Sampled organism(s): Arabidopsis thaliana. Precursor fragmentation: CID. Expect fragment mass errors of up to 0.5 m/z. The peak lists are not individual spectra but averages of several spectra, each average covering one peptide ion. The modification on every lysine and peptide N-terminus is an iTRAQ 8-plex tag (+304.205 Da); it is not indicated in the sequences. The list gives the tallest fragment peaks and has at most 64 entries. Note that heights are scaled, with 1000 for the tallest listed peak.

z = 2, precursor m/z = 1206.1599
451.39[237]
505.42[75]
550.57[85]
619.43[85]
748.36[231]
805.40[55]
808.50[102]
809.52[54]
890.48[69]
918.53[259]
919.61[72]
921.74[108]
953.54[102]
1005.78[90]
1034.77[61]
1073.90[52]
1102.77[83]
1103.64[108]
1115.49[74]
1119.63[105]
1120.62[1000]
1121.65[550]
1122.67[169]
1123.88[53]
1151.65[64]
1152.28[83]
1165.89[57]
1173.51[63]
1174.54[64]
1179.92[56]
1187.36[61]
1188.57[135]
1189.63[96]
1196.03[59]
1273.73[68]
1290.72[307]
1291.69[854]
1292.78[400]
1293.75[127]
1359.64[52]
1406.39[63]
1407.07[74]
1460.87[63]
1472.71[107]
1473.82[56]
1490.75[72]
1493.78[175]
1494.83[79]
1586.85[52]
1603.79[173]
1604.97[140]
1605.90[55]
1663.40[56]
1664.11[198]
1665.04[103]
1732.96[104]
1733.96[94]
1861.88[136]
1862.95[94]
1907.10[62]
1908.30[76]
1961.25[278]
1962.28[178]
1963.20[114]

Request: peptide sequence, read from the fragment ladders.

With m/z 1206.1599 and charge 2+, the precursor has a neutral mass of 2410.305 Da.

Stepping through the y ions from the C-terminus, beginning from water plus a proton (19.018):
y1 451.39: +432.37 = K(+304.21)
y2 550.57: +99.18 = V
y4 808.50: +257.93 = a mass that would fit E + E
y5 921.74: +113.24 = L/I
y6 1034.77: +113.03 = L/I
y? 1291.69: +256.92 = tentatively A + W, or E + Q, or R + T, order unknown
y? 1407.07: +115.38 = D
y? 1493.78: +86.71 = S
y? 1664.11: +170.33 = tentatively A + V, or G + L/I, order unknown
y? 1907.10: +242.99 = tentatively D + Q, or E + N, or G + W, or R + S, order unknown
From the final y ion to the full peptide (MH+): 504.21 = tentatively A + E, or C + P, or L/I + S, or T + V, after taking off the terminal +304.21, order unknown

b series, read from the N-terminus, beginning at a proton (1.007):
b2 505.42: +504.41 = tentatively A + E, or C + P, or L/I + S, or T + V, after taking off the terminal +304.21, order unknown
b3 619.43: +114.01 = N
b4 748.36: +128.93 = E
b5 805.40: +57.04 = G
b6 918.53: +113.13 = L/I
b7 1005.78: +87.25 = S
b8 1120.62: +114.84 = D
b10 1290.72: +170.10 = tentatively A + V, or G + L/I, order unknown
b12 1490.75: +200.03 = tentatively A + E, or C + P, or L/I + S, or T + V, order unknown
b13 1603.79: +113.04 = L/I
b14 1732.96: +129.17 = E
b15 1861.88: +128.92 = E
b16 1961.25: +99.37 = V
Subtract the last b ion from the whole peptide (MH+, less water): 432.05 = K(+304.21)

Between the cleavages of b 1290.72 and y 1034.77, by the precursor mass: 86.83 = S

That gives [gap 504.41]NEGLSD[gap 170.10]SLLEEVK; these steps do not settle the rest. Any L could be I.

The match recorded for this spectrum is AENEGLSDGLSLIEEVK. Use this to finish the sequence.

[+304.2054]-AE weighs 504.285, for the gap of 504.41.
GL weighs 170.106, for the gap of 170.10.
Calculated mass 2410.305 Da; observed 2410.305 Da.

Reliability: 99%
Identified fragments:
1120.62	b8
1291.69	y9
1292.78	y9 13C
1290.72	b10
1961.25	b16
918.53	b6
451.39	y1
748.36	b4
1664.11	y13
1962.28	b16 13C
1493.78	y11
1603.79	b13
1604.97	b13 13C
1861.88	b15
921.74	y5
1103.64	b8-NH3 or y7-H2O
1472.71	b12-H2O
1732.96	b14
1665.04	y13 13C
808.50	y4
1862.95	b15 13C
1733.96	b14 13C
1005.78	b7
550.57	y2
619.43	b3
1102.77	b8-H2O
1494.83	y11 13C
505.42	b2
1407.07	y10
1490.75	b12
919.61	b6 13C
890.48	a6
1907.10	y15
1034.77	y6
805.40	b5
809.52	y4 13C
1359.64	b11-H2O
1586.85	b13-NH3